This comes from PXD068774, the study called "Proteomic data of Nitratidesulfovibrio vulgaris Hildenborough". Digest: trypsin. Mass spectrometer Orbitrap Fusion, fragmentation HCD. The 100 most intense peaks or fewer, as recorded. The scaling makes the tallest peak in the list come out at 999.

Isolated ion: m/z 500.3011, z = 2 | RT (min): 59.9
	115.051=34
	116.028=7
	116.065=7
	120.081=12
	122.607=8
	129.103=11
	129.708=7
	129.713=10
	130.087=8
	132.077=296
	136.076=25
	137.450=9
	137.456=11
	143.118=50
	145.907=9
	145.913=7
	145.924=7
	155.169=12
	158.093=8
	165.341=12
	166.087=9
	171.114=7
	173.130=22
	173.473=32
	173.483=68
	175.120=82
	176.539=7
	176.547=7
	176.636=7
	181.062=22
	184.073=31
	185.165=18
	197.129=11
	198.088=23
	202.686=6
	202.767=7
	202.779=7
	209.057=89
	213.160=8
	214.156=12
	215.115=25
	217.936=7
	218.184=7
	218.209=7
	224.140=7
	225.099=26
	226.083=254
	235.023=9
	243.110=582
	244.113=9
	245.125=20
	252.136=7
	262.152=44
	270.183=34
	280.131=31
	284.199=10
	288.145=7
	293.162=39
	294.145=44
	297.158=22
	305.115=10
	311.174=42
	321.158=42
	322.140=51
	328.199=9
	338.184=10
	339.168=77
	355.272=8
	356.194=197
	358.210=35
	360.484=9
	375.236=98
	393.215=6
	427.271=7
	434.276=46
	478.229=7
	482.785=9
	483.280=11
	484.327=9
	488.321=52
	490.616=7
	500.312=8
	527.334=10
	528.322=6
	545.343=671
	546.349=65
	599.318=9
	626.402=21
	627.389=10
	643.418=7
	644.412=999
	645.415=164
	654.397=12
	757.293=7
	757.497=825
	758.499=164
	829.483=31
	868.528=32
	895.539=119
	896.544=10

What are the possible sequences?
NQIVGILSR
Estimated probability: 0.99

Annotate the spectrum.
143.118 [GI-CO internal], 158.093 [y_1-NH3], 171.114 [GI internal], 175.120 [y_1], 185.165 [IV-CO internal], 213.160 [IV internal], 215.115 [a_2], 225.099 [b_2-H2O], 226.083 [b_2-NH3], 243.110 [b_2], 244.113 [b_2 13C], 245.125 [y_2-NH3], 262.152 [y_2], 270.183 [IVG internal], 284.199 [GIL internal], 328.199 [a_3], 338.184 [b_3-H2O], 339.168 [b_3-NH3], 356.194 [b_3], 358.210 [y_3-NH3], 375.236 [y_3], 434.276 [y_8-H2O^2], 488.321 [y_4], 527.334 [y_5-H2O], 528.322 [y_5-NH3], 545.343 [y_5], 546.349 [y_5 13C], 626.402 [y_6-H2O], 627.389 [y_6-NH3], 644.412 [y_6], 645.415 [y_6 13C], 757.497 [y_7], 758.499 [y_7 13C], 868.528 [y_8-NH3]

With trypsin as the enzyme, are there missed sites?
Zero missed sites.